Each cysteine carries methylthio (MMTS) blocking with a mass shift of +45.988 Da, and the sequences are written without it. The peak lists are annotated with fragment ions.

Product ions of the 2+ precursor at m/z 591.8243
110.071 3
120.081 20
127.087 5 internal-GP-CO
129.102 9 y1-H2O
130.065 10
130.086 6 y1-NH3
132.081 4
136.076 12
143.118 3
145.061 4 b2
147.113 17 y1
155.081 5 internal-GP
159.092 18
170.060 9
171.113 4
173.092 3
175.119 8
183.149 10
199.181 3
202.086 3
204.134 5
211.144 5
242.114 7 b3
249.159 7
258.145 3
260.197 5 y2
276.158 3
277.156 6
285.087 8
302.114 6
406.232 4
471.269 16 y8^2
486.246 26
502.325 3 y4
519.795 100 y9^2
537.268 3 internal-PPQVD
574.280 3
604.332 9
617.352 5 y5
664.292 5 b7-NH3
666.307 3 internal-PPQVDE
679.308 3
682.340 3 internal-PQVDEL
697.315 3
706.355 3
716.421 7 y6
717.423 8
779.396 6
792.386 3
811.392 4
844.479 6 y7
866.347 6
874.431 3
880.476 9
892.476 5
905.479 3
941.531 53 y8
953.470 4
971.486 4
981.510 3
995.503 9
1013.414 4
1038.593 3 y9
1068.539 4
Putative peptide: SGPPQVDELLK
Conf.: 99%
Mods: none | Calculated monoisotopic mass: 1181.6292 Da | Precursor mass error: +4.1 ppm | Share of listed intensity explained: 49% | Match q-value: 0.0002 | Residues whose order the peaks leave open: S1-G2, E8-L9
Probable co-eluting peptide: WDYLTQVEK (2+), giving 276.158 is y2, 302.114 is b2, 604.332 is y5, 679.308 is b5, 880.476 is y7, 995.503 is y8

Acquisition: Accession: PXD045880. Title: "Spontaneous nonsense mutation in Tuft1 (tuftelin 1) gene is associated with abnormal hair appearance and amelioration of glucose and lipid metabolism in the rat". The sample comes from Rattus norvegicus. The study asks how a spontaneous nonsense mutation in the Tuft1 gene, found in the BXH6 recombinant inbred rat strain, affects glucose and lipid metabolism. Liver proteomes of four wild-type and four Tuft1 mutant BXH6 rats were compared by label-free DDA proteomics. Sample details: strain: BXH6 recombinant inbred; material: liver; genotype: Tuft1 nonsense mutant. Proteolysis was carried out with trypsin. MS2 spectra: HCD, acquired on Orbitrap Exploris 480.